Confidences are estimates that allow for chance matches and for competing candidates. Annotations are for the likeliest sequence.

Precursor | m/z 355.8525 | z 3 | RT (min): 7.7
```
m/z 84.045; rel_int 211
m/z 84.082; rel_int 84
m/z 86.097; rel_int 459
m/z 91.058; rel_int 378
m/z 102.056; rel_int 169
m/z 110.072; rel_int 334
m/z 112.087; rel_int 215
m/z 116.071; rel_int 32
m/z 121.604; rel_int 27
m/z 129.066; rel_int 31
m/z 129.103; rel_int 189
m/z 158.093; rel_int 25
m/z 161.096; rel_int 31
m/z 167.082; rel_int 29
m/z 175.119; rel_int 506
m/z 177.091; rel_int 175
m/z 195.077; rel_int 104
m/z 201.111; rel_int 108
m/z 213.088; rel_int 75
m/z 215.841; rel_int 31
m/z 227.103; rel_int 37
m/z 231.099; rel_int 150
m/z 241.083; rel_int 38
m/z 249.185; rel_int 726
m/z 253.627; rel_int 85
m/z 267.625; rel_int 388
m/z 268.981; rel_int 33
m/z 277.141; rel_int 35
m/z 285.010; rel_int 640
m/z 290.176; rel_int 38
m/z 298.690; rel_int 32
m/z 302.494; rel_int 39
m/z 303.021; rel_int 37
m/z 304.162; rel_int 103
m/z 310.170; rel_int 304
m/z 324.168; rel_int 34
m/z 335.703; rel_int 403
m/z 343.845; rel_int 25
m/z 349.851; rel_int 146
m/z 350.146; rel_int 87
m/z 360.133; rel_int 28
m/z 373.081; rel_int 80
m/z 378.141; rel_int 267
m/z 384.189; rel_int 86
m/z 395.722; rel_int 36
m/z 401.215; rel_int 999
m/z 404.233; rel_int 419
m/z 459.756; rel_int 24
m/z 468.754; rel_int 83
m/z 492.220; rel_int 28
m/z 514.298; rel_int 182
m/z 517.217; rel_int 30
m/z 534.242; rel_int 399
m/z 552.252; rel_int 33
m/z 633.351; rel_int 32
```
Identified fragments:
y1 +R 175.12
y2 +E 304.16
y3 +P 401.22
y3^2 201.11
y4 +I 514.30
y5^2 +R 335.70
y6^2 +H 404.23
y7^2 +E 468.75
b4 552.25
y1-NH3 158.09
y3-NH3 384.19
y6-NH3^2 395.72
b2-H2O 241.08
b3-H2O 378.14
b4-H2O 534.24
b4-H2O^2 267.63
b5-H2O^2 324.17
a1 102.06
a2 231.10
precursor-H2O^3 349.85
int PE 227.10
Imm-E-H2O 84.05
Imm-L/I 86.10
Imm-H 110.07
Imm-R-NH3 112.09
Interpretation: EEHRIPER
Reliability: 99%
Elemental formula: C44H72N16O15
Bonds covered: 7 of 7
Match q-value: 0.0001
Source protein: Inter-alpha-trypsin inhibitor heavy chain H3 (ITIH3, Q06033)
Location: 378-385
Precursor neutral mass: 1064.536 Da

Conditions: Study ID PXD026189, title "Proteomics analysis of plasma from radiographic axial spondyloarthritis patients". Sample source (organism): Homo sapiens. Conditions of this sample: material: depleted plasma; treatment: adalimumab; clinical group: axial spondyloarthritis, non-responder. Digestion of the proteins employed trypsin. Tandem mass spectra were obtained on Q Exactive HF.